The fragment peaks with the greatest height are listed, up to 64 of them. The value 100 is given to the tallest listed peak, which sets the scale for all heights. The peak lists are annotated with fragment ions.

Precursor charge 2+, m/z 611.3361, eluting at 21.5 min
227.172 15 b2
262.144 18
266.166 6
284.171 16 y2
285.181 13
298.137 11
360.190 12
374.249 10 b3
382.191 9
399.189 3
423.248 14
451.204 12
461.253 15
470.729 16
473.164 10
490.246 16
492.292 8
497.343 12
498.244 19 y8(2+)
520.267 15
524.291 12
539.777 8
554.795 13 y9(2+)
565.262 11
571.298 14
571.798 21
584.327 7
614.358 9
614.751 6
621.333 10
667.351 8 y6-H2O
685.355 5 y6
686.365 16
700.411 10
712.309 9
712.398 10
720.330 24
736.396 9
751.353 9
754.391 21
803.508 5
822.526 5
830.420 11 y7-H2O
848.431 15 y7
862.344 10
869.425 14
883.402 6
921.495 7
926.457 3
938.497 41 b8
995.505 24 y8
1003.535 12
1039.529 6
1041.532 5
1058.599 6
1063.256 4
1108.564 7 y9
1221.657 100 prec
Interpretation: ILFYTGKN[Deamidated]HK
Match confidence: 98%
Modified residues: deamidation on N8
Monoisotopic mass: 1220.6554 Da
Error: +1.9 ppm
Share of listed intensity explained: 37%
Protein match: Elongation factor G (fusA, Q57CQ5)
Position in protein: 30-39
Species: Brucella abortus
Measured neutral mass: 1220.658 Da

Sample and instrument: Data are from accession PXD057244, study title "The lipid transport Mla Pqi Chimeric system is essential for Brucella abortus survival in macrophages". Sample species: Brucella abortus. Sample conditions: material: cell lysate; extract: Strep-tag affinity pull-down of MpcA (MagStrep XT beads). Proteins were subjected to digestion with trypsin. These spectra were measured on timsTOF Pro.